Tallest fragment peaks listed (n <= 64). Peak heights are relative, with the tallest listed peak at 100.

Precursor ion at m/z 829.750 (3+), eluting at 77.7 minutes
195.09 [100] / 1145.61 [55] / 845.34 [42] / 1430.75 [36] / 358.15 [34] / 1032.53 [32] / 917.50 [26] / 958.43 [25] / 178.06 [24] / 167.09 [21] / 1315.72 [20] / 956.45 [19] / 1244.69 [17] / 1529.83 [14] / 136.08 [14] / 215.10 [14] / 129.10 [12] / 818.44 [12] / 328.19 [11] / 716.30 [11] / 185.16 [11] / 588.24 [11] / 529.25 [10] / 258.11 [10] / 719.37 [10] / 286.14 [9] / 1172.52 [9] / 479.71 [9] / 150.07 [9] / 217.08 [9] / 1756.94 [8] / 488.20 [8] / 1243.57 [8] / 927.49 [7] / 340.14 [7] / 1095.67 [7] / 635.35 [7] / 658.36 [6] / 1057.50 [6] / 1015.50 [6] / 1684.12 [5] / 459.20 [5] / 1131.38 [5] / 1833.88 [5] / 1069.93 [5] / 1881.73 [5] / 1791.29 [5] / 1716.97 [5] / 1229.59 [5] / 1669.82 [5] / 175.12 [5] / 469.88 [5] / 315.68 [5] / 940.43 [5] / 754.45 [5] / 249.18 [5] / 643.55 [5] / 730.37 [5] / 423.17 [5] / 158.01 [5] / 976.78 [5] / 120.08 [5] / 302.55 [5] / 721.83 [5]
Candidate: GHYTEGAELVDAVLDVVRKEAES [99%]
Mods: none
Chemical formula: C107H171N29O39
Calculated monoisotopic mass: 2486.2289 Da
Backbone bonds with an ion: 15 of 22
Protein match: Tubulin beta-4A chain (TUBB4A, P04350)
Position in protein: 104-126
Observed mass: 2486.228 Da
Ion assignments: imm(Y) 136.08, a2+ 167.09, b2+ 195.09, internal-VD 215.10, y2-H2O+ 217.08, internal-EGA 258.11, internal-VDA 286.14, internal-LVD 328.19, b3-H2O+ 340.14, b3+ 358.15, b8++ 423.17, b4+ 459.20, b9++ 479.71, b10++ 529.25, b5+ 588.24, y12++ 658.36, b7+ 716.30, y6+ 719.37, y7+ 818.44, b8+ 845.34, y8+ 917.50, b9+ 958.43, y9-NH3+ 1015.50, y9+ 1032.53, b10+ 1057.50, y10+ 1145.61, b11+ 1172.52, b12+ 1243.57, y11+ 1244.69, y12+ 1315.72, y13+ 1430.75, y14+ 1529.83, b16+ 1669.82

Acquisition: The sample derives from Homo sapiens. Experimental condition: clinical group: histologically normal; time: fetal; material: ovary; extract: basic reversed-phase peptide fractionation; method: basic reversed-phase fractionation, LTQ Orbitrap Elite; fraction: 18. Fragmented using HCD.